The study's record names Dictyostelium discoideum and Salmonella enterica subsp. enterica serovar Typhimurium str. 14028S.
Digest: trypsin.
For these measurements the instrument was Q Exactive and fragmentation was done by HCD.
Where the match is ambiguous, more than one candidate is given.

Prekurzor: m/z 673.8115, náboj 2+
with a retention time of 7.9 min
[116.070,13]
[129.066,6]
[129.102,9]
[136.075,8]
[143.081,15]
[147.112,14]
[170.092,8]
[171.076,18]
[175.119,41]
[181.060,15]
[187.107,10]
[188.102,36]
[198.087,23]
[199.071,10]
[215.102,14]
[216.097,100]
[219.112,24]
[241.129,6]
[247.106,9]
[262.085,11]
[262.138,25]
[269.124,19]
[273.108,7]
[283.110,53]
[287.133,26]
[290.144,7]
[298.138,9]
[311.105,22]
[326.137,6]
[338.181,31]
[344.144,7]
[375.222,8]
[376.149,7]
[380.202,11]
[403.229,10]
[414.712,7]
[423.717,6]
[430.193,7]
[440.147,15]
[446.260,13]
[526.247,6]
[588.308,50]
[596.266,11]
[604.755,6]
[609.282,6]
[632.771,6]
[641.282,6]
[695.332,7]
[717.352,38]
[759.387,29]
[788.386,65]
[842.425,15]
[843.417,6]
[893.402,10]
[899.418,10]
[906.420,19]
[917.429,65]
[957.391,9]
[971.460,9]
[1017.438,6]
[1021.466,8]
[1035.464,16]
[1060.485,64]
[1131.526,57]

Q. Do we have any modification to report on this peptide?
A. Yes. To report: methylation on E4.

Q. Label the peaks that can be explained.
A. 175.119: y1+ +R; 290.144: y2+ +D; 403.229: y3+ +L; 588.308: y5+ +GQ; 717.352: y6+ +E; 788.386: y7+ +A; 917.429: y8+ +E; 1060.485: y9+ +E[Methyl]; 1131.526: y10+ +A; 216.097: b2+ +NT; 287.133: b3+ +A; 430.193: b4+ +E[Methyl]; 899.418: y8-H2O+; 198.087: b2-H2O+; 199.071: b2-NH3+; 269.124: b3-H2O+; 188.102: a2+; 187.107: internal-AE[Methyl]-CO; 215.102: internal-AE[Methyl]; 273.108: internal-E[Methyl]E; 344.144: internal-AE[Methyl]E

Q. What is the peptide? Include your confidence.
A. NTAE[Methyl]EAEGQLDR [90%]

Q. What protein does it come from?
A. Myosin-2 heavy chain (mhcA, P08799, Dictyostelium discoideum), residues 1381 to 1392.

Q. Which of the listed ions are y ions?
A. y1, y2, y3, y5, y6, y7, y8, y9 and y10.